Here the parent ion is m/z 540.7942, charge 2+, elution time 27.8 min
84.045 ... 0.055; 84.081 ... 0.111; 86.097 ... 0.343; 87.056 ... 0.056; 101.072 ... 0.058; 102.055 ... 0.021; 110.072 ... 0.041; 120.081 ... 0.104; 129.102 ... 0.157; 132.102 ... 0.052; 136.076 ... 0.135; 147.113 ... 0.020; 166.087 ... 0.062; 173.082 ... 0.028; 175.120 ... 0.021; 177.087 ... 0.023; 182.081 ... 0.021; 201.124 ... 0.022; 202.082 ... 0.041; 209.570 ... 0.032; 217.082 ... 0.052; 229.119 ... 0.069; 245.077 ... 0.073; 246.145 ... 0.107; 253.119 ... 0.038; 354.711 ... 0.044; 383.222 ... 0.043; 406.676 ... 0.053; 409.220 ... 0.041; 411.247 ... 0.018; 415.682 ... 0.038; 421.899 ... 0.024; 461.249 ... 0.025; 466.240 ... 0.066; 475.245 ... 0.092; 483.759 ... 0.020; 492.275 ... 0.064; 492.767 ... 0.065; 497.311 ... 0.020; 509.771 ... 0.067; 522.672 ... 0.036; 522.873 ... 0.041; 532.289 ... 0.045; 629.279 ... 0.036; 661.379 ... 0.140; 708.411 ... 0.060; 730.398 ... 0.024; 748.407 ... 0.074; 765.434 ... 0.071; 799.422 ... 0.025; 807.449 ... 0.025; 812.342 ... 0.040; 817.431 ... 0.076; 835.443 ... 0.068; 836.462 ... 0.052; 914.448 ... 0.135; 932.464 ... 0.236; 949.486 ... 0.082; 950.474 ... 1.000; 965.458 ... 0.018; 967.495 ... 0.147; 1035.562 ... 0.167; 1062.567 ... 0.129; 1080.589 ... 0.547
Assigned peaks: imm. Q-17 84.045, imm. K-17 84.081, imm. L/I 86.097, imm. N 87.056, imm. Q 101.072, imm. F 120.081, y1 132.102, y2-17 229.119, y2 246.145, b7-18^2 409.220, b8-18^2 466.240, b8^2 475.245, b5 661.379, b6-18 730.398, b6 748.407, a7 807.449, b7-18 817.431, b7 835.443, b8-17 932.464, b8 949.486
Interpretation: KRFTQSSNL (almost certain)
Formula: C46H77N15O15 | Calculated monoisotopic mass: 1079.5724 Da | Bonds covered: 4 of 8 | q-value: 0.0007 | Protein: Zinc finger protein 526 (ZNF526, Q8TF50) | Taxon: Homo sapiens | Neutral mass: 1079.574 Da | Stretches of unproven order: K1-Q5

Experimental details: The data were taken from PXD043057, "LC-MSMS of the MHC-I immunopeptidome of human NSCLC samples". The sample derives from Homo sapiens. Sample details: material: lung tumor tissue; clinical group: non-small cell lung carcinoma; extract: MHC class I immunoprecipitation (W6/32), eluted peptides. The experiment did not involve protease digestion of the sample. Recorded on orbitrap.